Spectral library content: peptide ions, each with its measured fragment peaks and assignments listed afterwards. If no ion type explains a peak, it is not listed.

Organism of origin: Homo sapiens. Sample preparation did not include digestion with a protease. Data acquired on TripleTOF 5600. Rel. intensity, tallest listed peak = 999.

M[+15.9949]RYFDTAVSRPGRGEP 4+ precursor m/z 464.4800
120.080	268	Imm-F
136.076	51	Imm-Y
217.083	55	internal-DT
227.105	64	y2-H2O
240.146	94	b2-CH4SO
263.099	27	internal-FD
304.140	95	b2
403.210	72	b3-CH4SO
451.201	76	b7++
459.976	539	parent-H2O++++
460.228	235	parent-NH3++++
467.211	125	b3
469.250	52	y9-NH3++
497.250	66	y5-H2O
515.268	69	y5
550.287	38	b4-CH4SO
595.291	35	y6-NH3
612.308	315	y6
614.267	143	b4
665.299	272	b5-CH4SO
729.293	420	b5
802.358	41	a6
812.335	138	b6-H2O
830.350	233	b6
838.400	128	y8-NH3
855.454	533	y8
883.380	100	b7-H2O
901.387	38	b7
937.476	29	y9-NH3
954.513	999	y9
1025.558	891	y10
1108.563	36	y11-H2O
1126.603	660	y11
1241.628	293	y12
1854.896	609	parent
How sure: almost certain

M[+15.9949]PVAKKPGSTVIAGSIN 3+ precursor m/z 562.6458
133.061	999	y1
245.101	160	b2
442.237	73	internal-PGSTV
507.263	77	b10++
613.358	99	b12++
648.876	126	b13++
677.388	130	b14++
711.898	428	b15-H2O++
720.900	264	b15++
768.442	293	b7
777.434	442	b16++
997.531	118	y11-H2O
1112.642	220	b11
1225.666	226	b12
1440.780	357	b15
1489.894	203	b16-CH4SO
1525.877	120	a16
1553.879	533	b16
How sure: almost certain